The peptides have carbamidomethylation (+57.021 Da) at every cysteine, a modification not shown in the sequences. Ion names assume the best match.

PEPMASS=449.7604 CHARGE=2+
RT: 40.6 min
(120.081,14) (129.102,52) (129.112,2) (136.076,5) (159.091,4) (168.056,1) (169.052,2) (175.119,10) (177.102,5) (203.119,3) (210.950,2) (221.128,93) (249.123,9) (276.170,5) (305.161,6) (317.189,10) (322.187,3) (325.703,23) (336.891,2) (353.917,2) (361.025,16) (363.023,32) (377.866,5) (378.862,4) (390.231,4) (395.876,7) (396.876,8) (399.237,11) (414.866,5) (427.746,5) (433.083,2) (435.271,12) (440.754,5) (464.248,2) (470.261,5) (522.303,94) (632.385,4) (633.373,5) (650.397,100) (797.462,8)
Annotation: 175.119 y1, 322.187 y2, 435.271 y3, 522.303 y4, 650.397 y5, 325.703 y5^2+, 797.462 y6, 399.237 y6^2+, 249.123 b2, 464.248 b4, 305.161 y2-NH3, 632.385 y5-H2O, 633.373 y5-NH3, 317.189 y5-NH3^2+, 390.231 y6-H2O^2+, 221.128 a2, 440.754 precursor-H2O^2+, 276.170 int FK, 120.081 Imm-F, 129.112 Imm-R
Call: TFKSLFR
Estimated confidence: secure, 99%
Modified residues: none
Calculated mass: 897.5072 Da
Precursor mass error: -1.1 ppm
Matched intensity: 72%
Taxon: Homo sapiens
Order taken from the database: none

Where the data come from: Biological source: Homo sapiens. The peptides result from digestion with trypsin. Acquired with HCD fragmentation.